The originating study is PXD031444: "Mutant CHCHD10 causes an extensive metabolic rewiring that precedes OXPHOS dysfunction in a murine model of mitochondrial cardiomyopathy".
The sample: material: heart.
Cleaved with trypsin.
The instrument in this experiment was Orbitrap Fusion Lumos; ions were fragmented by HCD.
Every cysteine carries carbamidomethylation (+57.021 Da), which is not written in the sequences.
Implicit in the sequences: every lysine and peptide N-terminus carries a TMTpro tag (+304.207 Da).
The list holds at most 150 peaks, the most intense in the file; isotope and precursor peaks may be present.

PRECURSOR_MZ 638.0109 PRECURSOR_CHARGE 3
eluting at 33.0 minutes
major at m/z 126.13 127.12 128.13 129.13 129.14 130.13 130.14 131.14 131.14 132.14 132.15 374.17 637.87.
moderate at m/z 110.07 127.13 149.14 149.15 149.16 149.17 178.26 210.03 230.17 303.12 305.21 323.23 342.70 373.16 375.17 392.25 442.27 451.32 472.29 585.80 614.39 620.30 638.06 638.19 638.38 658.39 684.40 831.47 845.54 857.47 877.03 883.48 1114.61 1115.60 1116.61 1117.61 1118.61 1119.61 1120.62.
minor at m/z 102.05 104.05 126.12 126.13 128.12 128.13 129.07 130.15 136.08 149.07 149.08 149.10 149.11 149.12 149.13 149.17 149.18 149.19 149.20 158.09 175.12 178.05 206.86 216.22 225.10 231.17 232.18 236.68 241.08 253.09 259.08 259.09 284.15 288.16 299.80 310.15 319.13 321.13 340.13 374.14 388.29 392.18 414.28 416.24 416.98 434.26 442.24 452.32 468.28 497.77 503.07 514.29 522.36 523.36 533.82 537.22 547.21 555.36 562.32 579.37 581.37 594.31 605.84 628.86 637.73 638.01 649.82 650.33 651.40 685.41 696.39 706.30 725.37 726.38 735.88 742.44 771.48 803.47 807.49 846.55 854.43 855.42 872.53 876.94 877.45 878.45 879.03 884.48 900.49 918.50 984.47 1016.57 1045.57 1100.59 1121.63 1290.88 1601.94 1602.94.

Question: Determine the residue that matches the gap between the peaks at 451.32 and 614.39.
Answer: Between the peaks lies a gap of 163.07, matching tyrosine (Y), for which the residue mass is 163.06.

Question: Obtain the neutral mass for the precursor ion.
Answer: 1911.011 Da, from (m/z − 1.00728) × 3.

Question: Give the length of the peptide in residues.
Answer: Peptide length = 10 residues.

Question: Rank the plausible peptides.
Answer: HLEFSHDQYK - 0.99

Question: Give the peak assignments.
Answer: 451.32 y1+ | 614.39 y2+ | 742.44 y3+ | 857.47 y4+ | 497.77 y5++ | 735.88 y9++ | 442.27 b1+ | 555.36 b2+ | 684.40 b3+ | 342.70 b3++ | 831.47 b4+ | 416.24 b4++ | 918.50 b5+ | 585.80 b7++ | 649.82 b8++ | 900.49 b5-H2O+ | 414.28 a1+ | 803.47 a4+ | 638.01 p+++ | 102.05 immonium E | 110.07 immonium H | 136.08 immonium Y | 305.21 cleaved tag | 126.12 reporter | 126.13 reporter | 126.13 reporter | 127.12 reporter | 127.13 reporter | 128.12 reporter | 128.13 reporter | 128.13 reporter | 129.13 reporter | 129.14 reporter | 130.13 reporter | 130.14 reporter | 130.15 reporter | 131.14 reporter | 131.14 reporter | 132.14 reporter | 132.15 reporter | 452.32 y1+ M+1 | 650.33 b8++ M+1 | 685.41 b3+ M+1

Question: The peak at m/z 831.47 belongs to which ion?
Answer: m/z 831.47 is assigned as b4+, that is, the first 4 residues (HLEF), charge 1+.

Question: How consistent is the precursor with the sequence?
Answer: Error -1.4 ppm vs. calculated m/z 638.0118.

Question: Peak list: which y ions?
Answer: y1, y2, y3, y4, y5 and y9.

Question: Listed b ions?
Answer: b1, b2, b3, b4, b5, b7 and b8.